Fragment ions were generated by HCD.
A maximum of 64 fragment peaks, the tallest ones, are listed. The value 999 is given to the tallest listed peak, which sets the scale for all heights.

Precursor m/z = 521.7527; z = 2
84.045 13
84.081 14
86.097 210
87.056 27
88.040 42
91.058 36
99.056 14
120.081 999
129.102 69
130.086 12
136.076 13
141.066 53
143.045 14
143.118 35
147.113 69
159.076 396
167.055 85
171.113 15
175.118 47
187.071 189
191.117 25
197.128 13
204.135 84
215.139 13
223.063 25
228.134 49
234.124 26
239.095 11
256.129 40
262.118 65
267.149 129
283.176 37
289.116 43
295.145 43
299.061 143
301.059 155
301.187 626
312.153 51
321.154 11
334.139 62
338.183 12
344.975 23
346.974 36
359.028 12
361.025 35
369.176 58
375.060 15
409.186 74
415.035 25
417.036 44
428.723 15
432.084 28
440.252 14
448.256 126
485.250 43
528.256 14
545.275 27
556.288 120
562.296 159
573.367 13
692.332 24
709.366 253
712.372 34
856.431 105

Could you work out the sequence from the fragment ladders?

The precursor at m/z 521.7527 with charge 2+ has a neutral mass of 1041.491 Da.

y series, read from the C-terminus, starting from water plus a proton (19.018):
y1 147.113: +128.095 = K
y2 204.135: +57.022 = G
y3 301.187: +97.052 = P
y4 448.256: +147.069 = F
y5 562.296: +114.040 = N
y6 709.366: +147.070 = F
y7 856.431: +147.065 = F
Difference between MH+ and the last y ion: 186.07 = a mass that would fit W, or A + D, or E + G

Here is the b series, read from the N-terminus and starting from a proton (1.007):
b? 187.071: +186.064 = a mass that would fit W, or A + D, or E + G
b? 334.139: +147.068 = F

The steps fix [186.064]FFNFPGK, where a mass stands for residues that they leave open.

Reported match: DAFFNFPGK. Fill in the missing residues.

DA accounts for the 186.064 gap (calc. 186.064).
Its calculated mass is 1041.492 Da, and the precursor gives 1041.491.

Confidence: confident
What each peak is:
84.081 immonium K-NH3
87.056 immonium N
88.040 a1
120.081 immonium F
129.102 y1-H2O
130.086 y1-NH3
147.113 y1
159.076 a2
187.071 b2
204.135 y2
234.124 FN-CO internal
262.118 FN internal
267.149 FF-CO internal
283.176 y3-H2O
295.145 FF internal
301.187 y3
334.139 b3
409.186 FFN internal
428.723 y7^2
448.256 y4
545.275 y5-NH3
562.296 y5
692.332 y6-NH3
709.366 y6
856.431 y7